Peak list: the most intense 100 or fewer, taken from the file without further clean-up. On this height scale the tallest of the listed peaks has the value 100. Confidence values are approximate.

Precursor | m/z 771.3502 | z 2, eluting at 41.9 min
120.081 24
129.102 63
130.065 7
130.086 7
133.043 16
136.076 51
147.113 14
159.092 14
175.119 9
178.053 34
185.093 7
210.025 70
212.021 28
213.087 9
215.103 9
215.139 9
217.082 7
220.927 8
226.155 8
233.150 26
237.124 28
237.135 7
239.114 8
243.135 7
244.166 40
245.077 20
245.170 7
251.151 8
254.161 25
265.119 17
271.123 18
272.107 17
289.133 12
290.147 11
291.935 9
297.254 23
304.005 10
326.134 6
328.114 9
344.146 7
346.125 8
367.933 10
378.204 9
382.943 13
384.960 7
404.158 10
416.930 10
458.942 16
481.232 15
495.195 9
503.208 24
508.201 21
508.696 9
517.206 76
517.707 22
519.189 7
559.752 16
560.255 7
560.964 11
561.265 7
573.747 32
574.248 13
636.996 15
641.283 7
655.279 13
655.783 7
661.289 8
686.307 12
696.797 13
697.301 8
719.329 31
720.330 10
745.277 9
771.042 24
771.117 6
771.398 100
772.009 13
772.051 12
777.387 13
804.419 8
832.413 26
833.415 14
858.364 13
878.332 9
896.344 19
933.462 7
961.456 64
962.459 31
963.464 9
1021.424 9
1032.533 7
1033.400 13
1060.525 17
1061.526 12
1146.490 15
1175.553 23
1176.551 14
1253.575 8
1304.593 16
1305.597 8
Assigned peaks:
120.081  immonium F
133.043  a1+
136.076  immonium Y
215.139  y2-H2O+
233.150  y2+
271.123  b2-H2O+
272.107  b2-NH3+
289.133  b2+
378.204  y3-H2O+
404.158  b3+
508.201  b8-H2O++
508.696  b8-NH3++
517.206  b8++
517.707  b8++ isotope
519.189  b4+
573.747  b9++
574.248  b9++ isotope
655.279  b10++
655.783  b10++ isotope
696.797  b11-H2O++
697.301  b11-H2O++ isotope
878.332  b7-H2O+
896.344  b7+
1033.400  b8+
1146.490  b9+
1253.575  y10+
Sequences that fit:
* C(+57.02)KDDEFTHLYTL (confidence 99%)
Modified residues: carbamidomethylation on C1 | Formula: C68H100N16O23S | Backbone bonds with an ion: 7 of 11 | Organism: Homo sapiens | Residues whose order the peaks leave open: C1-K2, E5-T7, T11-L12

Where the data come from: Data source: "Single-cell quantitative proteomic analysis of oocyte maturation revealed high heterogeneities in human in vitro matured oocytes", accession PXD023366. The origin of the sample is Homo sapiens. Recorded for this sample: material: oocyte (single cell); time: germinal vesicle stage; treatment: none (immature). The proteins had been digested by trypsin. The spectra come from Q Exactive HF, and fragmentation was by HCD.